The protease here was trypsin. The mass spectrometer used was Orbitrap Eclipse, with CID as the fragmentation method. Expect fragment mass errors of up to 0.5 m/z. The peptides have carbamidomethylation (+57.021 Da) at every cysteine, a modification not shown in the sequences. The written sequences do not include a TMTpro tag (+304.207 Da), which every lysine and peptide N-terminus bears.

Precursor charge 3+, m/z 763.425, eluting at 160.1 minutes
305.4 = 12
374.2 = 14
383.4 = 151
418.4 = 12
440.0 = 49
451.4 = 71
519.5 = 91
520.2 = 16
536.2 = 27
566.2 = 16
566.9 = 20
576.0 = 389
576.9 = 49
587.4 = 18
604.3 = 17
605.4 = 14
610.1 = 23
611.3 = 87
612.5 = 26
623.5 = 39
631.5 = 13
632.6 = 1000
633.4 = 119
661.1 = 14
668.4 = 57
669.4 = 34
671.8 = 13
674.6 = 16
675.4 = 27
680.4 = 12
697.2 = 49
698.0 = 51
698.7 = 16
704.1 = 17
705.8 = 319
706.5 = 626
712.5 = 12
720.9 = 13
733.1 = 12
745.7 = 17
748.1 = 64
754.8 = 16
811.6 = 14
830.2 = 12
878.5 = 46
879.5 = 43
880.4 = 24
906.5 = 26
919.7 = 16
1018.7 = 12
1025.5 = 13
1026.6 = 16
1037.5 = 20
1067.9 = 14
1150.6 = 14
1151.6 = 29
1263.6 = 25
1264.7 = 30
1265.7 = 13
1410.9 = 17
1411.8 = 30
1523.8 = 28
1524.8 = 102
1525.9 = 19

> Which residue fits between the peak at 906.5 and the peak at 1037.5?
A residue mass of 131.0, that of methionine (M), matches the observed gap of 131.0.

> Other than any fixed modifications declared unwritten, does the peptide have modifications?
Modifications to report: none.

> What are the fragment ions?
451.4 (y1 +K); 611.3 (y2 +C); 668.4 (y3 +G); 383.4 (y4++ +P); 878.5 (y5 +I); 440.0 (y5++); 906.5 (b6); 1037.5 (b7 +M); 519.5 (b7++); 576.0 (b8++ +L); 1263.6 (b9 +L); 632.6 (b9++); 705.8 (b10++ +F); 1523.8 (b11 +I); 623.5 (b9-H2O++); 697.2 (b10-H2O++); 612.5 (y2 13C)

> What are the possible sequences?
IADTSNMLLFIPGCK 99%

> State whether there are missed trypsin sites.
Missed cleavages: none.